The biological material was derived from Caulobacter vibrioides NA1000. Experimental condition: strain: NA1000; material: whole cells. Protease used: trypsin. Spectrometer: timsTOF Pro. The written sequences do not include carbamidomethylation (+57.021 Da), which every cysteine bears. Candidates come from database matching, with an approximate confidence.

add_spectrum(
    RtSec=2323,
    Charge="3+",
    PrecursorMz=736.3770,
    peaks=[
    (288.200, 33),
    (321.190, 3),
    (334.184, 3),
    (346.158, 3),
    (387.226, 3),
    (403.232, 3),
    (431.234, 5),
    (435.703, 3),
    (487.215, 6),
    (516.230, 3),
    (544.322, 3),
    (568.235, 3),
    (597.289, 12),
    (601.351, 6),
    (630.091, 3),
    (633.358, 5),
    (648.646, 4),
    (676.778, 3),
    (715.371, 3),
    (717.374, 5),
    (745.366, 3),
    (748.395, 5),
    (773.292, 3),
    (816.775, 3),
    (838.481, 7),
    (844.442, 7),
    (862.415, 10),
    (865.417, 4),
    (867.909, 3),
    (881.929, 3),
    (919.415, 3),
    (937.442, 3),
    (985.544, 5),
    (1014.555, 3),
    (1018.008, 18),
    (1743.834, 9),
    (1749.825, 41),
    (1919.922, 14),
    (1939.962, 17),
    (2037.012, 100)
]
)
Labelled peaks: 288.200 -> y2 +IR, 403.232 -> y3 +D, 862.415 -> y7, 597.289 -> y10²⁺ +PPH, 1743.834 -> y14, 1939.962 -> y16 +PV, 2037.012 -> y17 +P, 717.374 -> y18³⁺ +L, 601.351 -> b6, 1014.555 -> b9 +LWN, 1919.922 -> b17, 544.322 -> int PPVHL
Best match: GLPPVHLWNPPHCGEIDIR 90%
Formula: C100H151N29O26S; Theoretical neutral mass: 2206.1106 Da; Mass error: -0.6 ppm; Cleavages seen: 9 of 18; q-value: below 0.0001; Source protein: DUF1285 domain-containing protein (CCNA_00411, A0A0H3C596); Species: Caulobacter vibrioides; Residues whose order the peaks leave open: P4-V5, L7-N9, P10-H12, C13-I16, I18-R19